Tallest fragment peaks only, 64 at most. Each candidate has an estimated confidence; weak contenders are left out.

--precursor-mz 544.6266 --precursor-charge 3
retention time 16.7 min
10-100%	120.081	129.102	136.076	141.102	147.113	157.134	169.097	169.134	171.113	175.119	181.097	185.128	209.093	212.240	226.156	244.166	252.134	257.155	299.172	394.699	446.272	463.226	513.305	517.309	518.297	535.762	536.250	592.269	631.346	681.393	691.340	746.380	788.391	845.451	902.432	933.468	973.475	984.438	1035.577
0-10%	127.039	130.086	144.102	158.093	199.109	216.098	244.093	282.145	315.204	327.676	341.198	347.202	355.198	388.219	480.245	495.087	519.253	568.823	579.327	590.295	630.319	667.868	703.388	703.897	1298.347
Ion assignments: 244.166 (y2) | 129.102 (y1-H2O) | 681.393 (y7) | 513.305 (y5) | 226.156 (y2-H2O) | 518.297 (y10 2+) | 1035.577 (y10) | 209.093 (b2-H2O) | 257.155 (y5 2+) | 933.468 (b9-H2O) | 147.113 (y1) | 667.868 (y13 2+) | 130.086 (y1-NH3) | 355.198 (internal PKE) | 199.109 (a2) | 568.823 (y11 2+) | 341.198 (y7 2+) | 315.204 (y3) | 703.388 (y14 2+)
Hits:
#1 EPAPTTPKEPAPTAPK - 0.99
PTMs: none
Precursor mass error: +0.8 ppm
Share of listed intensity explained: 33%
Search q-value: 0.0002
From protein: Proteoglycan 4 (PRG4, Q92954)
Residues: 473-488
Precursor neutral mass: 1630.858 Da
Residues whose order the peaks leave open: E1-P2, P4-T5, P7-E9, P10-A11, P12-T13

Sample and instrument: The origin of the sample is Homo sapiens. Recorded for this sample: material: aortic valve leaflet; extract: 4 M guanidine hydrochloride extract (core matrisome), deglycosylated. Cleavage enzyme: trypsin. Fragmentation: HCD; instrument: Q Exactive HF.